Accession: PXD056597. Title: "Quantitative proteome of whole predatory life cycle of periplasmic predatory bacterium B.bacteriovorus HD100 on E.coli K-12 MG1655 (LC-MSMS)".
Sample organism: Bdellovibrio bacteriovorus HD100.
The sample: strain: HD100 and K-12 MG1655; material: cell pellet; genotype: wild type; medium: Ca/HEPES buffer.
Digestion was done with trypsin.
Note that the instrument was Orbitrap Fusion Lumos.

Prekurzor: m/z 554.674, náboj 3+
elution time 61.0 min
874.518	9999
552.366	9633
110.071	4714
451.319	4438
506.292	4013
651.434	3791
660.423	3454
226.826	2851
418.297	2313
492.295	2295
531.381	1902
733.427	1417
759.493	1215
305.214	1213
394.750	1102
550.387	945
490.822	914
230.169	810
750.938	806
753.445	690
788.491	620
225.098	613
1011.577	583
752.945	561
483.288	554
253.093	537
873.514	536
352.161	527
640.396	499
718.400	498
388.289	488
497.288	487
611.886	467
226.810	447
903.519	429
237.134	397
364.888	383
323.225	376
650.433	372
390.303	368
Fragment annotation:
451.319 y1 +K(tmtpro)
552.366 y2 +T
651.434 y3 +V
788.491 y4 +H
394.750 y4++
903.519 y5 +D
418.297 b1 +(tmtpro)-L
531.381 b2 +I
660.423 b3 +E
759.493 b4 +V
874.518 b5 +D
1011.577 b6 +H
506.292 b6++
497.288 b6-H2O++
390.303 a1
225.098 DH-CO internal
237.134 HV internal
253.093 DH internal
352.161 VDH internal
110.071 imm H
305.214 intact tag
Leading candidate: (tmtpro)-LIEVDHVTK(tmtpro) (0.99)
Theoretical neutral mass: 1661.0009 Da
Share of listed intensity explained: 77%
Backbone bonds with an ion: 8 of 8
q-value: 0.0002
Organism: Bdellovibrio bacteriovorus
Observed mass: 1661.000 Da